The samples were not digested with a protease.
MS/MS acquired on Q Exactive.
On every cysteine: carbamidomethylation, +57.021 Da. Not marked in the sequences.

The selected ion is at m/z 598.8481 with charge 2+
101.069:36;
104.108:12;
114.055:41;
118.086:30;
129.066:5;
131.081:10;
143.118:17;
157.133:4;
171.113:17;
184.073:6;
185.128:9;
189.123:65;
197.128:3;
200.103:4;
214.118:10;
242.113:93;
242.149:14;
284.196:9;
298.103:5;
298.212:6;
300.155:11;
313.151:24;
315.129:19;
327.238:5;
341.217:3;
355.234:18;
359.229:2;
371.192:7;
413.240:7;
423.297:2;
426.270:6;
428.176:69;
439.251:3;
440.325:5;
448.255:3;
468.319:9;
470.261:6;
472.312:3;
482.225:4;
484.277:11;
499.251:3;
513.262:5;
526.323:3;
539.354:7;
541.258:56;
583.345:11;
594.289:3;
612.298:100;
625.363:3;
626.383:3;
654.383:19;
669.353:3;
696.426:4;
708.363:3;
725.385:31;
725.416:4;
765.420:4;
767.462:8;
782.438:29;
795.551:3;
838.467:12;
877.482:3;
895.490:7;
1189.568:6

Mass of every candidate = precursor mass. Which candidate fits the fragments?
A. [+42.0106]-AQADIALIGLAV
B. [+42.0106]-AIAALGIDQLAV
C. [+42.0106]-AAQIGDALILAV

A, peptide [+42.0106]-AQADIALIGLAV.

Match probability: 0.99
Explained peaks:
612.298: b6
242.113: b2
428.176: b4
189.123: y2
541.258: b5
114.055: b1
725.385: b7
118.086: y1
313.151: b3
315.129: int(QAD)
355.234: int(ALIG)
171.113: y2-H2O
242.149: int(GLA)
838.467: b8
300.155: int(ADI)
214.118: a2
284.196: y3-H2O
185.128: int(IA)
371.192: int(ADIA)
895.490: b9
413.240: int(DIAL)
298.212: int(IAL)
157.133: int(IA-CO)
200.103: int(QA)
708.363: b7-NH3
472.312: y5
594.289: b6-H2O
341.217: y4-H2O
877.482: b9-H2O
359.229: y4